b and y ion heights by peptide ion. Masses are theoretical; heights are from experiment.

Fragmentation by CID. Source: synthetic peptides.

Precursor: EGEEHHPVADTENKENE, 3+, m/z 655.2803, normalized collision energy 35
262.103	140	y2
316.114	20	b3
391.146	60	y3
408.667	140	b7 2+
432.191	80	y7 2+
445.157	40	b4
458.201	519	b8 2+
489.704	20	y8 2+
493.720	380	b9 2+
519.241	180	y4
525.223	60	y9 2+
551.233	559	b10 2+
574.757	80	y10 2+
582.215	160	b5
601.757	340	b11 2+
623.283	699	y11 2+
633.284	559	y5
666.279	220	b12 2+
691.813	120	y12 2+
719.274	480	b6
723.300	440	b13 2+
760.342	300	y13 2+
762.326	420	y6
787.348	280	b14 2+
816.327	180	b7
824.864	300	y14 2+
851.869	340	b15 2+
863.374	699	y7
889.385	120	y15 2+
908.890	799	b16 2+
915.396	80	b8
917.896	100	y16 2+
978.401	440	y8
986.433	60	b9
1049.438	999	y9
1101.460	40	b10
1148.507	40	y10
1245.559	60	y11

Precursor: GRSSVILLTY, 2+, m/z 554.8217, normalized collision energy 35
182.081	210	y1
283.129	330	y2
357.219	20	b7 2+
396.213	80	y3
413.761	110	b8 2+
464.285	999	b9 2+
487.262	30	b5
509.297	80	y4
526.311	90	y9 2+
600.346	90	b6
622.381	30	y5
713.430	160	b7
826.515	490	b8
927.562	370	b9

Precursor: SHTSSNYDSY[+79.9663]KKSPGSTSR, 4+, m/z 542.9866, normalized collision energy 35
207.093	20	b4 2+
225.098	200	b2
225.619	20	y4 2+
302.656	150	y6 2+
307.630	40	b6 2+
326.146	30	b3
346.172	50	y7 2+
363.199	20	y3
397.524	10	y10 3+
426.534	300	y11 3+
450.231	40	y4
464.877	90	y12 3+
474.267	20	y9 2+
493.536	10	b12 3+
500.210	20	b5
507.252	90	y5
519.231	80	y13 3+
522.547	10	b13 3+
557.245	20	y14 3+
586.256	80	y15 3+
595.782	120	y10 2+
602.916	10	b16 3+
604.305	110	y6
614.253	60	b6
615.267	470	y16 3+
636.598	100	b17 3+
639.298	140	y11 2+
648.949	999	y17 3+
691.337	40	y7
696.811	290	y12 2+
739.801	70	b12 2+
777.316	10	b7
778.343	60	y13 2+
783.317	40	b13 2+
835.365	10	y14 2+
878.881	40	y15 2+
892.343	30	b8

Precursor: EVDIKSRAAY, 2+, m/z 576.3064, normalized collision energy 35
182.081	100	y1
229.118	170	b2
293.166	60	b5 2+
344.145	50	b3
348.195	30	y6 2+
404.737	140	y7 2+
450.251	20	b8 2+
457.229	70	b4
462.251	220	y8 2+
480.257	30	y4
485.769	190	b9 2+
511.785	110	y9 2+
567.289	999	y5
695.383	290	y6
808.468	80	y7
923.495	230	y8
970.532	300	b9
1022.563	20	y9

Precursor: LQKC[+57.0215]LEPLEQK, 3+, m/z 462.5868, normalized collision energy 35
242.150	70	b2
275.171	80	y2
307.679	669	y5 2+
322.183	30	b5 2+
386.705	519	b6 2+
404.214	30	y3
435.231	30	b7 2+
491.773	30	b8 2+
508.758	10	y8 2+
517.298	50	y4
556.294	100	b9 2+
572.805	529	y9 2+
614.351	999	y5
620.324	20	b10 2+
636.834	170	y10 2+
643.360	30	b5
743.393	30	y6
772.402	230	b6

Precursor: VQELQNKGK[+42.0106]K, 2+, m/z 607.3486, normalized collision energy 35
228.134	340	b2
317.218	70	y2
357.177	340	b3
372.722	10	y6 2+
374.240	310	y3
420.732	10	b7 2+
429.264	60	y7 2+
470.261	150	b4
493.785	350	y8 2+
502.335	120	y4
534.296	40	b9 2+
557.814	400	y9 2+
598.320	779	b5
616.378	280	y5
712.362	50	b6
744.436	380	y6
840.457	160	b7
857.520	609	y7
897.479	60	b8
986.563	999	y8
1067.584	340	b9
1114.621	10	y9

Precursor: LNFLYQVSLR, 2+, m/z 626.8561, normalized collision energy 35
228.134	250	b2
288.203	120	y2
375.203	889	b3
383.216	30	y6 2+
439.758	20	y7 2+
474.303	280	y4
488.287	260	b4
513.293	150	y8 2+
570.314	130	y9 2+
602.362	410	y5
651.350	150	b5
765.425	999	y6
779.409	130	b6
878.509	609	y7
965.509	50	b8
1025.578	579	y8
1078.593	40	b9
1139.621	20	y9